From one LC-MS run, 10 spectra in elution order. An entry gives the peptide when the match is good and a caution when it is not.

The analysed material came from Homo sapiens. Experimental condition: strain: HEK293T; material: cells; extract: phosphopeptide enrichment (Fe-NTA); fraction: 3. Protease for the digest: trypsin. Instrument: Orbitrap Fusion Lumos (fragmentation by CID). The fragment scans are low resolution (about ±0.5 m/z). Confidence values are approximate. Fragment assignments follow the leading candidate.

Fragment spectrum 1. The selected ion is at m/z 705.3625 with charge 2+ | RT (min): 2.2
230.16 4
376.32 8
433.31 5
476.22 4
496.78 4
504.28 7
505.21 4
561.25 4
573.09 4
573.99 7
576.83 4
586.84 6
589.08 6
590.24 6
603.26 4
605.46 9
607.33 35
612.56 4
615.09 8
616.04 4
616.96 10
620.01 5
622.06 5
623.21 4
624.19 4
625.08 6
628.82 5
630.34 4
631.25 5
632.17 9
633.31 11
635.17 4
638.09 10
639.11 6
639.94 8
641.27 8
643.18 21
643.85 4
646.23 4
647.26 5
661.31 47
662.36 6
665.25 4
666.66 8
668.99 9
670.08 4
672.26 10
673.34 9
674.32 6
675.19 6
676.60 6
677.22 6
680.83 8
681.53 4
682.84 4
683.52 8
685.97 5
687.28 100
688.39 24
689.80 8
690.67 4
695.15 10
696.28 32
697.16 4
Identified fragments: none made
Assignment: unidentified

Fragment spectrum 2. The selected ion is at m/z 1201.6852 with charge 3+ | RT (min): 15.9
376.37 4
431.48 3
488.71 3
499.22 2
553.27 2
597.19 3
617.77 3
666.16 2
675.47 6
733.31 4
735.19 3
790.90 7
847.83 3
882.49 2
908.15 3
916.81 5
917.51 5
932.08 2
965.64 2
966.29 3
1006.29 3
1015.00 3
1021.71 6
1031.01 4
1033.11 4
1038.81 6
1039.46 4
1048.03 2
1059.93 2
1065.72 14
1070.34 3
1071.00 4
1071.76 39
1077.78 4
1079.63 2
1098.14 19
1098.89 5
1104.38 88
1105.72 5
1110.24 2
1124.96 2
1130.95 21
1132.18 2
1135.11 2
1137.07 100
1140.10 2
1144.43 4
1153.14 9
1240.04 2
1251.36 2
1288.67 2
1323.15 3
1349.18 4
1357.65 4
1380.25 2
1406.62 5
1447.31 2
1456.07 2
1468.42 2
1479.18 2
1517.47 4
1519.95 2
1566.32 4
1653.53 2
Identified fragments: none made
Assignment: none found

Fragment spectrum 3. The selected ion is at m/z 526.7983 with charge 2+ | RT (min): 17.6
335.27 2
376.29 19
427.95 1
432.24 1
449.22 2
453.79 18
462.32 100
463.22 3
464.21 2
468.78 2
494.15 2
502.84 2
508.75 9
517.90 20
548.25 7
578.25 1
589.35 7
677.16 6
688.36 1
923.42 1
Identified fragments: none made
Assignment: unknown

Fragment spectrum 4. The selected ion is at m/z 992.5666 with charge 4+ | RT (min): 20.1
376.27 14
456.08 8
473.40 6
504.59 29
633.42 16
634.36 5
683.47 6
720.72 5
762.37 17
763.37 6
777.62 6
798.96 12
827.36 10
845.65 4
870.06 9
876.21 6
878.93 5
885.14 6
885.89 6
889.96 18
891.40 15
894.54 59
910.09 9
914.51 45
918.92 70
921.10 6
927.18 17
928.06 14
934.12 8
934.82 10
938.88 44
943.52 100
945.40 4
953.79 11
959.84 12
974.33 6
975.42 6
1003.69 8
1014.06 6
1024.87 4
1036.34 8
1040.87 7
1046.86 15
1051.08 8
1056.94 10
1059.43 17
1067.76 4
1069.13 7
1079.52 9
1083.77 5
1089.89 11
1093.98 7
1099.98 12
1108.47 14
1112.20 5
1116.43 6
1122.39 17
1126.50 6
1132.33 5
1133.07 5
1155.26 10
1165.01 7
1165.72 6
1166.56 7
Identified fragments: none made
Assignment: no confident match

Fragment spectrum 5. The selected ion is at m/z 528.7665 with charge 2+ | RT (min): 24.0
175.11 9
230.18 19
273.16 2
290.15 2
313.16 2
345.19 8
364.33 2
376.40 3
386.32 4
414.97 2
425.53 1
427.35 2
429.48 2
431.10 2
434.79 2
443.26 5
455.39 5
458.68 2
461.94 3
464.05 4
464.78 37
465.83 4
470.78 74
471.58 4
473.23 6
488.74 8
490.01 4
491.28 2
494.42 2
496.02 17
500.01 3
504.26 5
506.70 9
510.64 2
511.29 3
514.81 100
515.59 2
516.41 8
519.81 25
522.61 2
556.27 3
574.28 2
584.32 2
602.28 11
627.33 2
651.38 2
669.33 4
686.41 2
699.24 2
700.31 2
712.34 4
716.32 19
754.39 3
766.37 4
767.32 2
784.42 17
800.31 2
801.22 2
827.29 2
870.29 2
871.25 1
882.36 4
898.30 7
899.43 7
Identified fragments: none made
Assignment: no reliable match

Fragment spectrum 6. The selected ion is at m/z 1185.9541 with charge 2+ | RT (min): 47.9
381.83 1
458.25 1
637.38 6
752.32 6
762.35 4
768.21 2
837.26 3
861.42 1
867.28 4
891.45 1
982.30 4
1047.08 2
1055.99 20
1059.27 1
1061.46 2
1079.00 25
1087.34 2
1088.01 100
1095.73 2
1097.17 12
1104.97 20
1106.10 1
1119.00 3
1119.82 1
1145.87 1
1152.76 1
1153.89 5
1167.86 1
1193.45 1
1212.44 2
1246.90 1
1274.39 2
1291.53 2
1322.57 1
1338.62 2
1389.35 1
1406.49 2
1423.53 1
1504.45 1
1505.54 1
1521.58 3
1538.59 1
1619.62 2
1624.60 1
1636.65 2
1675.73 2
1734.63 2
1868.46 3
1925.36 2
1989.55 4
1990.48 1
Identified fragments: 637.38 = y3, 752.32 = y4, 867.28 = y5, 982.30 = y6, 1097.17 = y7, 1212.44 = y8, 1389.35 = b9, 1338.62 = y10-H3PO4, 1505.54 = y11-H3PO4, 837.26 = b5-H3PO4, 1291.53 = b9-H3PO4, 1406.49 = b10-H3PO4, 1521.58 = b11-H3PO4, 1636.65 = b12-H3PO4
Assignment: [+229.1629]-VEM[+15.9949]YS[+79.9663]GS[+79.9663]DDDDDFNK[+229.1629]
Chance of being right: 0.98

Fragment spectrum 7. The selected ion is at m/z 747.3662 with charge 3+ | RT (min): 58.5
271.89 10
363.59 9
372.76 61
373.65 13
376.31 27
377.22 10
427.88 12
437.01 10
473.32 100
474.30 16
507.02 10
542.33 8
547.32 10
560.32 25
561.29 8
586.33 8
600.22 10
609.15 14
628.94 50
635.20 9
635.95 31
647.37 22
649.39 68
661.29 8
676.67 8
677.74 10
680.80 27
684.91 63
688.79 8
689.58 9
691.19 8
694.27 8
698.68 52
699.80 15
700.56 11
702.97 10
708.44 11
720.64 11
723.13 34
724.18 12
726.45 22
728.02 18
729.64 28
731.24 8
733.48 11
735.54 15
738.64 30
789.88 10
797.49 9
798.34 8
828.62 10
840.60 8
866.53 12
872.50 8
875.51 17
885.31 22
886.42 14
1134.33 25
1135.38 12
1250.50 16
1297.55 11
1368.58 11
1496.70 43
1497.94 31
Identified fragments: none made
Assignment: no confident match

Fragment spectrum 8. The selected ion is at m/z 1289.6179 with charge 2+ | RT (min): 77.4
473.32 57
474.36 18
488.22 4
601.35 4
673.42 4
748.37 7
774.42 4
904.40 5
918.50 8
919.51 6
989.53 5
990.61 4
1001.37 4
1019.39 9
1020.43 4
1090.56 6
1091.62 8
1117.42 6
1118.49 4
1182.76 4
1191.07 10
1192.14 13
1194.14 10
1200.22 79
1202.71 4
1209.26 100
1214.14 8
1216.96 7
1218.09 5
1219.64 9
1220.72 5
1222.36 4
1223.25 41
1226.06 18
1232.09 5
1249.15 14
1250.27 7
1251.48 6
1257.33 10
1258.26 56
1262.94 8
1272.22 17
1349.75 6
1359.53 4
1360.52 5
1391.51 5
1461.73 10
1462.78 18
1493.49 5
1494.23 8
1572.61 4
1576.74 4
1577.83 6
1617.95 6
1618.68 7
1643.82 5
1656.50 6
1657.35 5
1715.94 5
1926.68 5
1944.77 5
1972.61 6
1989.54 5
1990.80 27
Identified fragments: 473.32 = y2, 673.42 = y4, 774.42 = y5, 918.50 = y7, 989.53 = y8, 1090.56 = y9, 1219.64 = y10, 1461.73 = y12, 1576.74 = y13, 488.22 = b2, 601.35 = b3, 748.37 = b4, 1117.42 = b7, 1359.53 = b9, 1202.71 = y10-NH3, 904.40 = b6-H3PO4, 1019.39 = b7-H3PO4, 1572.61 = b11-NH3, 474.36 = y2 13C, 919.51 = y7 13C, 1020.43 = b7-H3PO4 13C, 1118.49 = b7 13C, 1220.72 = y10 13C
Assignment: [+229.1629]-EELM[+15.9949]S[+79.9663]SDLEETAGSTSIPK[+229.1629]
Chance of being right: 0.45
Close rivals: [+229.1629]-EELM[+15.9949]SS[+79.9663]DLEETAGSTSIPK[+229.1629] 0.45
Positional isomers that this scan does not fully resolve.

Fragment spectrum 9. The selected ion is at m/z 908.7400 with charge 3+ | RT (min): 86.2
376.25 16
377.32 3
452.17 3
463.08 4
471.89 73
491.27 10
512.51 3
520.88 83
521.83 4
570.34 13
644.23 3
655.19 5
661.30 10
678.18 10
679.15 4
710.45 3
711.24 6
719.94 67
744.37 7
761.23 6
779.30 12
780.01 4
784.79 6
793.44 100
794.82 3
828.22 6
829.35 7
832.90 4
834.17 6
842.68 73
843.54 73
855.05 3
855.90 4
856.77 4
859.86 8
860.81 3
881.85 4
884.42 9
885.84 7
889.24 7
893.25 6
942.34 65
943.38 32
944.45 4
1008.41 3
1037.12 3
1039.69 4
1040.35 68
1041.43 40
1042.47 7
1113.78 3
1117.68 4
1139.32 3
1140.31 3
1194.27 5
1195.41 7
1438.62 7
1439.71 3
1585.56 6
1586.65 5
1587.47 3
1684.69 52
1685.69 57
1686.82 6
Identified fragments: 376.25 = y1, 491.27 = y2, 661.30 = y4, 943.38 = y6, 1040.35 = y7, 520.88 = y7 2+, 570.34 = y8 2+, 678.18 = b4, 779.30 = b5, 893.25 = b6, 1008.41 = b7, 655.19 = b10 2+, 1438.62 = b11, 719.94 = b11 2+, 1585.56 = b12, 793.44 = b12 2+, 1684.69 = b13, 942.34 = y7-H3PO4, 471.89 = y7-H3PO4 2+, 744.37 = b12-H3PO4 2+, 842.68 = b13 2+ or b14-H3PO4 2+, 377.32 = y1 13C, 679.15 = b4 13C, 944.45 = y6 13C, 1041.43 = y7 13C, 1439.71 = b11 13C, 1685.69 = b13 13C
Assignment: [+229.1629]-AS[+79.9663]PITNDGEDEFVPS[+79.9663]DGLDK[+229.1629]
Chance of being right: 0.95

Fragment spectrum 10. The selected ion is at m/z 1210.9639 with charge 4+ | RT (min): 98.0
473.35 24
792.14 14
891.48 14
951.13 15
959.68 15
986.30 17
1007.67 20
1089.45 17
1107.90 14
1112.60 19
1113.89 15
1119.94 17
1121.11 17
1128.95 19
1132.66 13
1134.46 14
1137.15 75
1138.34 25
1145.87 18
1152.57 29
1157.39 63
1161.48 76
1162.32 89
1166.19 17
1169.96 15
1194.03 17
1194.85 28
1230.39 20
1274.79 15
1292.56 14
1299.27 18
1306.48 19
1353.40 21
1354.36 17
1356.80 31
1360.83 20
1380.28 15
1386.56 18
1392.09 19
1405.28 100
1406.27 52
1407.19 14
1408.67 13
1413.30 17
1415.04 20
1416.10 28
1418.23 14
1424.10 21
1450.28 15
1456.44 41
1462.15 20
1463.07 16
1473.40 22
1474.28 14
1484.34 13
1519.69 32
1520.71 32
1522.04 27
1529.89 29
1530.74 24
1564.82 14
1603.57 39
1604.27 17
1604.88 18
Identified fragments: 473.35 = y4, 1157.39 = y17 2+, 1230.39 = b8, 1415.04 = b24 2+, 1137.15 = y18-H3PO4 2+
Assignment: [+229.1629]-FSEM[+15.9949]MNNMGGDEDVDLPEVDGADDDS[+79.9663]QDS[+79.9663]DDEK[+229.1629]MPDLE
Chance of being right: 0.30
Close rivals: [+229.1629]-FSEMM[+15.9949]NNMGGDEDVDLPEVDGADDDS[+79.9663]QDS[+79.9663]DDEK[+229.1629]MPDLE 0.30; [+229.1629]-FSEMMNNM[+15.9949]GGDEDVDLPEVDGADDDS[+79.9663]QDS[+79.9663]DDEK[+229.1629]MPDLE 0.10; [+229.1629]-FSEMMNNMGGDEDVDLPEVDGADDDS[+79.9663]QDS[+79.9663]DDEK[+229.1629]M[+15.9949]PDLE 0.05
Positional isomers that this scan does not fully resolve.